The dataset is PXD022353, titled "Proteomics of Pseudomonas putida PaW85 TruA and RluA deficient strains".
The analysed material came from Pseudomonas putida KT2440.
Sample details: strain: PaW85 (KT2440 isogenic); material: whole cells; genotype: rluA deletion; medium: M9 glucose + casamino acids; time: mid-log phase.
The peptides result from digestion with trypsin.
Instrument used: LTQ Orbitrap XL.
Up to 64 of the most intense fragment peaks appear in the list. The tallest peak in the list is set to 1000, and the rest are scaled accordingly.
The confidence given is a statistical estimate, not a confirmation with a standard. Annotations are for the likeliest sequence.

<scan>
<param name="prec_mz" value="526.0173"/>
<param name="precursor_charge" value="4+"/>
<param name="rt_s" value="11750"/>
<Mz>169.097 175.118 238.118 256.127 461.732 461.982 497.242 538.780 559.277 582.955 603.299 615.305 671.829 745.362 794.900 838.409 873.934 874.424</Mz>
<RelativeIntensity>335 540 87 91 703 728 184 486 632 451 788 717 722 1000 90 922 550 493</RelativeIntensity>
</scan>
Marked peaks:
175.118 → y1
538.780 → y9^2
603.299 → y10^2
671.829 → y11^2
745.362 → y12^2
497.242 → y12^3
794.900 → y13^2
838.409 → y14^2
559.277 → y14^3
873.934 → y15^2
582.955 → y15^3
615.305 → y16^3
461.732 → y16^4
169.097 → int. PA
238.118 → int. PAS-H2O
256.127 → int. PAS
461.982 → y16^4+i
Interpretation: SGIPASVFHEGMSILERDR [high]
PTMs: none
Molecular formula: C90H145N27O29S
Calculated monoisotopic mass: 2100.0422 Da
Intensity explained: 95%
Cleavages seen: 9 of 18
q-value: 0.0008
Protein's organism: Pseudomonas putida
Neutral mass: 2100.040 Da